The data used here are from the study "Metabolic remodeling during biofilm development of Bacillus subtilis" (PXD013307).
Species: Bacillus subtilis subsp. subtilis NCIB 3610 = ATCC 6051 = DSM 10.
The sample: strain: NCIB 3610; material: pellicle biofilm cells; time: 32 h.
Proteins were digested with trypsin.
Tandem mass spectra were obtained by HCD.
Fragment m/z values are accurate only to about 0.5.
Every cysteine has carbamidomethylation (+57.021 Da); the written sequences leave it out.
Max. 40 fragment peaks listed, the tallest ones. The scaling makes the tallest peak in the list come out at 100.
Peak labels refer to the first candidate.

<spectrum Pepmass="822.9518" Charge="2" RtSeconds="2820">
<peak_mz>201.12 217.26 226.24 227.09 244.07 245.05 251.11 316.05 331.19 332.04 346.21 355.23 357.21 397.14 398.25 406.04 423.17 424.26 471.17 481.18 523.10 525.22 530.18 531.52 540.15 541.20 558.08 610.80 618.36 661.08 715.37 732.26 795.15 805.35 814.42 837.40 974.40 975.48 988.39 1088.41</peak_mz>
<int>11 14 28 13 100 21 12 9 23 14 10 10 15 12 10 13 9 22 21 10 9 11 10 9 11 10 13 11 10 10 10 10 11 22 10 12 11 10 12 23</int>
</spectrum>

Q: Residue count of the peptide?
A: 16 residues long.

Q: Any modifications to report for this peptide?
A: No.

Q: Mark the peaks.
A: 357.21 = y3; 471.17 = y5; 974.40 = y10; 331.19 = b3; 558.08 = b5; 988.39 = b9; 397.14 = y4-NH3; 540.15 = b5-H2O; 530.18 = a5; 244.07 = y2 or b2

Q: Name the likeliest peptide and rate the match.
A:
1. KDSQVLGLFADGGLPK (confidence 0.99)

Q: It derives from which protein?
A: Alkaline phosphatase 3 (phoB, P19405), residues 226 to 241.